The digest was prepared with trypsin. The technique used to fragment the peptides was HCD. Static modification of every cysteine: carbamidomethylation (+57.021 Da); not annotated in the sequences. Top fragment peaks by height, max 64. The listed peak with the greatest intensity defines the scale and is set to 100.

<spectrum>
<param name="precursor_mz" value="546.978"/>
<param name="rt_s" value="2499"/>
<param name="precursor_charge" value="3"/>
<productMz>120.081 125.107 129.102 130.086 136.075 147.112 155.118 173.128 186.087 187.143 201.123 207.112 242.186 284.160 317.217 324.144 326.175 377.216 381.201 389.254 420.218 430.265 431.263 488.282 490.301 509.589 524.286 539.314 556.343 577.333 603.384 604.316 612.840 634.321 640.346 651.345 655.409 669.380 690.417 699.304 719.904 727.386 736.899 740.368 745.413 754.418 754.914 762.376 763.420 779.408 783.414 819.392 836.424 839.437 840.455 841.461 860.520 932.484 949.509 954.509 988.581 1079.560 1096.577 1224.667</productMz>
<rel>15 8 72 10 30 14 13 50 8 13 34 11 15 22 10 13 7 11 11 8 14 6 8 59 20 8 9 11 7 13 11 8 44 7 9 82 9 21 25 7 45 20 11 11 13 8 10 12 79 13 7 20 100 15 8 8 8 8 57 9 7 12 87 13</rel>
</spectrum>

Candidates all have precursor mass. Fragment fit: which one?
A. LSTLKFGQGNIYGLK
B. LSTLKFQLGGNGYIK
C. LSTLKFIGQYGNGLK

Choose C, LSTLKFIGQYGNGLK.

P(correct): 99%
Peak assignments: 147.112 [y1 +K], 317.217 [y3 +GL], 431.263 [y4 +N], 488.282 [y5 +G], 651.345 [y6 +Y], 326.175 [y6²⁺], 779.408 [y7 +Q], 836.424 [y8 +G], 949.509 [y9 +I], 1096.577 [y10 +F], 1224.667 [y11 +K], 612.840 [y11²⁺], 669.380 [y12²⁺ +L], 719.904 [y13²⁺ +T], 763.420 [y14²⁺ +S], 201.123 [b2 +LS], 690.417 [b6], 860.520 [b8 +IG], 988.581 [b9 +Q], 129.102 [y1-H2O], 130.086 [y1-NH3], 242.186 [y2-H2O], 634.321 [y6-NH3], 762.376 [y7-NH3], 819.392 [y8-NH3], 932.484 [y9-NH3], 1079.560 [y10-NH3], 754.418 [y14-H2O²⁺], 754.914 [y14-NH3²⁺], 284.160 [b3-H2O], 173.128 [a2], 186.087 [internal GQ], 389.254 [internal LKF], 430.265 [internal STLK], 490.301 [internal TLKF], 120.081 [F immonium], 136.075 [Y immonium]
Likely co-fragmented peptide: KSLLNVPMEDVNLSSGHIAR (4+), giving 556.343 [b5], 640.346 [y6], 655.409 [b6], 727.386 [y7], 954.509 [y9]